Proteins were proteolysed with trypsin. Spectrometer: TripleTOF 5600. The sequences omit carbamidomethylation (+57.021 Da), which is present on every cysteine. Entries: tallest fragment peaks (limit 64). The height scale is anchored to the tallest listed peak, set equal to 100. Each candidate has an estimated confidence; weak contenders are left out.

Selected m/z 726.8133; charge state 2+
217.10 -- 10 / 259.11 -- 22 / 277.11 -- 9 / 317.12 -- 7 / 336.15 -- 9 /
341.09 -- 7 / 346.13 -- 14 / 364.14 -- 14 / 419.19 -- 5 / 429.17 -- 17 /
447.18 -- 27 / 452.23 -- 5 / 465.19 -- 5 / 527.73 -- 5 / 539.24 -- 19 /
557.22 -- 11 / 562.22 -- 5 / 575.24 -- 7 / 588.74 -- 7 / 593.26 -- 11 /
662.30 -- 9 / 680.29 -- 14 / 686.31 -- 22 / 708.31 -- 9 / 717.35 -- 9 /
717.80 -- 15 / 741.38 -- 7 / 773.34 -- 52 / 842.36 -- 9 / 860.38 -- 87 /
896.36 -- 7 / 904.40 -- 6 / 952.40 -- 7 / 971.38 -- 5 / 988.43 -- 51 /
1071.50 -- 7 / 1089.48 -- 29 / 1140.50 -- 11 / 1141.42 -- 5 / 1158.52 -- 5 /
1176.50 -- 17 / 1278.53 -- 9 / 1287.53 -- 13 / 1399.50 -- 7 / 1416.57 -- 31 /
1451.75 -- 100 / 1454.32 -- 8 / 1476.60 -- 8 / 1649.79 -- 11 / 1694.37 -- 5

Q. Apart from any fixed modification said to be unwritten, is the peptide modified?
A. Yes; acetylation on the N-terminus.

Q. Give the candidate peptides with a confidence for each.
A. (ac)-SFSTQSSFSNYR (very strong)

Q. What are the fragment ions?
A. b2-H2O = 259.11; b2 = 277.11; a3 = 336.15; b3-H2O = 346.13; b3 = 364.14; b4-H2O = 447.18; y3 = 452.23; b4 = 465.19; y4 = 539.24; b5-H2O = 575.24; y10++ = 588.74; b5 = 593.26; y11++ = 662.30; b6 = 680.29; y5 = 686.31; p-H2O++ = 717.80; y6 = 773.34; y7-H2O = 842.36; y7 = 860.38; b8-H2O = 896.36; y8-NH3 = 971.38; y8 = 988.43; y9-H2O = 1071.50; y9 = 1089.48; y10-H2O = 1158.52; y10 = 1176.50; b11 = 1278.53

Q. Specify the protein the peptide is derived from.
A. Keratin (Cadr_000016781, A0A5N4DFX2), residues 2 to 13.

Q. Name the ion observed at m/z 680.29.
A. m/z 680.29 is identified as b6, representing the first 6 residues (SFSTQS), charge 1+.